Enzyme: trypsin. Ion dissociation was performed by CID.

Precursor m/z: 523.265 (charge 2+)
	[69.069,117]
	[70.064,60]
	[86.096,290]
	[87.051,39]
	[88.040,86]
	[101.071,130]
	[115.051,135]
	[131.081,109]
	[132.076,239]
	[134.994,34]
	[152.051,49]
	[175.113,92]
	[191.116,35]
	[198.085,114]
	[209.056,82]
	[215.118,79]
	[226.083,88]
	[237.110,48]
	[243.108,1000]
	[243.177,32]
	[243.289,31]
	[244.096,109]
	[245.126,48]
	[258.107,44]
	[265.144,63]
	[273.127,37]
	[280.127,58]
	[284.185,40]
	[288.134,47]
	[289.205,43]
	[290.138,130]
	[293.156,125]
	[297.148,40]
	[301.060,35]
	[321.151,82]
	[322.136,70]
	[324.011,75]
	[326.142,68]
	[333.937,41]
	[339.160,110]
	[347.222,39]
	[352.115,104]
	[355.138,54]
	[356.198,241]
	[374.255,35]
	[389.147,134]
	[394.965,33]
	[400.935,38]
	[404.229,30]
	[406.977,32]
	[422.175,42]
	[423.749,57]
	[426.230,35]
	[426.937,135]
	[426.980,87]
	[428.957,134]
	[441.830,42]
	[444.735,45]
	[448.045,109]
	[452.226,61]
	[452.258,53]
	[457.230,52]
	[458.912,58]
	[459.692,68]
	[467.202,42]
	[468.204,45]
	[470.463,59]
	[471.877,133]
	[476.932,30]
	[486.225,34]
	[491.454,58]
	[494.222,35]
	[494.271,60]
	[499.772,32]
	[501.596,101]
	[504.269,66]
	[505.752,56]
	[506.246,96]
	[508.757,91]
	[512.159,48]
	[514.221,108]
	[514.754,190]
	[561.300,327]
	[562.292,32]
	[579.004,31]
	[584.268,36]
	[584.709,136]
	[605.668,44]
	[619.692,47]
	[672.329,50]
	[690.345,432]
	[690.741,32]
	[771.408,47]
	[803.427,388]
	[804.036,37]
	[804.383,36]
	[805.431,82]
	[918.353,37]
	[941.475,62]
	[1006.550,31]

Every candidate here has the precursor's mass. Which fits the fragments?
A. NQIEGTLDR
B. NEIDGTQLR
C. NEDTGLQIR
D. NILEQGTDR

Candidate A: NQIEGTLDR. b and y ions matched in the spectrum: 6 for A, 1 for B, 1 for C and 0 for D.

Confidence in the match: 0.99
Peak annotations:
86.10,Imm-L/I
88.04,Imm-D
101.07,Imm-Q
215.12,a2
226.08,b2-NH3
243.11,b2
339.16,b3-NH3
356.20,b3
468.20,b4-NH3
504.27,y4
514.75,prec-NH3++
561.30,y5
672.33,y6-H2O
690.35,y6
803.43,y7